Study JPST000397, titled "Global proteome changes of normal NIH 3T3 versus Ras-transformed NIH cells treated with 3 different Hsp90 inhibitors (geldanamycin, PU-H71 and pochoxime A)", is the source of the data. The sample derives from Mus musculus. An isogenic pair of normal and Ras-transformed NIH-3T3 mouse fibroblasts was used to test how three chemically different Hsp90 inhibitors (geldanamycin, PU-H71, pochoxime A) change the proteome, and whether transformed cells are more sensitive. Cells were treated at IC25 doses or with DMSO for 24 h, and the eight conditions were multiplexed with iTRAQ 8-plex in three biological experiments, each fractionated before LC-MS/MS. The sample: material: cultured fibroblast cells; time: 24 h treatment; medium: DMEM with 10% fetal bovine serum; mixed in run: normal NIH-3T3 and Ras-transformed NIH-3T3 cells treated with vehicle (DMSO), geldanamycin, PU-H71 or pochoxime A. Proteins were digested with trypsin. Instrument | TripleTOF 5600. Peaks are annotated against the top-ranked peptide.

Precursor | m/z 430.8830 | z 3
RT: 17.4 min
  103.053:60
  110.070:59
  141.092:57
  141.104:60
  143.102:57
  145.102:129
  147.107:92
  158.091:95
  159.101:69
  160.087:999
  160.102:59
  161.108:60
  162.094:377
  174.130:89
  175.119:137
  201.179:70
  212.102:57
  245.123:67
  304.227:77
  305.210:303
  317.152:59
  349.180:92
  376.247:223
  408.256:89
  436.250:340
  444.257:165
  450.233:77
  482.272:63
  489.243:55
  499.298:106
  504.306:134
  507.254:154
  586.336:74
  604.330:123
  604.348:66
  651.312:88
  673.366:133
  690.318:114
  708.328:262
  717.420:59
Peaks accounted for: y(1)-NH3 (158.09), y(1) (175.12), y(2)-NH3 (245.12), y(7)-H2O^2 (317.15), y(3) (349.18), a(1) (408.26), b(1) (436.25), y(4) (450.23), y(5)-H2O (489.24), y(5) (507.25), y(7) (651.31), y(8)-H2O (690.32), y(8) (708.33)
Best hit: [iTRAQ8plex]-MFGGSGTSSR
Match confidence: secure, 99%
Error: -5.4 ppm
Share of listed intensity explained: 30%
Protein: Vimentin (Vim, P20152)
Protein's organism: Mus musculus
Stretches of unproven order: G4-S5